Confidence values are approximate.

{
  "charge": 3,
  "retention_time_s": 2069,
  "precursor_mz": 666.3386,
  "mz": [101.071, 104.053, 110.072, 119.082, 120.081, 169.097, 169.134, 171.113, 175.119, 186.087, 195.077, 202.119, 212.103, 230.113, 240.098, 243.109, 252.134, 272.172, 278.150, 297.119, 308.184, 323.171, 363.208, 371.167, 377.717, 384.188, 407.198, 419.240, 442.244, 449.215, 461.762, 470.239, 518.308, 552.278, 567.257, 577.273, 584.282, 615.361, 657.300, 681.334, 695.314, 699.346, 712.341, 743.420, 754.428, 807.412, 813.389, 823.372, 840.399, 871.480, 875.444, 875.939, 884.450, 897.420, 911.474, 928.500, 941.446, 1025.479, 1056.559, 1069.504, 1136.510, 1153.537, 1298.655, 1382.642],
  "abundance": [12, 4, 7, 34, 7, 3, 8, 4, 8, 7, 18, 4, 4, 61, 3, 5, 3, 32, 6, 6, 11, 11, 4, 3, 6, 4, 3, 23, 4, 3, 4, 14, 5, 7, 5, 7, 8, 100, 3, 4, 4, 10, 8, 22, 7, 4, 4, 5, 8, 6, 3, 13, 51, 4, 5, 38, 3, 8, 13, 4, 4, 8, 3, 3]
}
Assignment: TQPGPAFNQQGQQPVFPR, firm
Precursor mass error: +1.2 ppm
Intensity explained: 73%
Bond coverage: 14 of 17
Source protein: RNA-binding protein 33 (RBM33, Q96EV2)
Location: 507-524
Measured neutral mass: 1995.994 Da
Fragment ions:
615.36  y(5)
230.11  b(2)
884.45  y(16)^2
928.50  y(8)
272.17  y(2)
419.24  y(3)
743.42  y(6)
470.24  internal PGPAF
875.94  y(16)-NH3^2
1056.56  y(9)
101.07  imm. Q
308.18  y(5)^2
323.17  internal PGPA
699.35  b(7)
584.28  internal PGPAFN
175.12  y(1)
120.08  imm. F
186.09  internal QG
552.28  b(6)
871.48  y(7)
518.31  y(4)
243.11  internal NQ
911.47  y(8)-NH3
212.10  b(2)-H2O
1069.50  b(10)
813.39  b(8)
202.12  a(2)
807.41  y(14)^2
384.19  b(4)
681.33  b(7)-H2O
169.10  internal PA
1382.64  b(13)
941.45  b(9)
1298.66  y(11)
371.17  internal NQQ
252.13  internal PGP

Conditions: The sample originates from Homo sapiens. Recorded for this sample: strain: U2OS; material: cells; extract: SUMO-modified peptides enriched; method: Q Exactive HF, fractionated; fraction: fraction 6. Fragmented by HCD.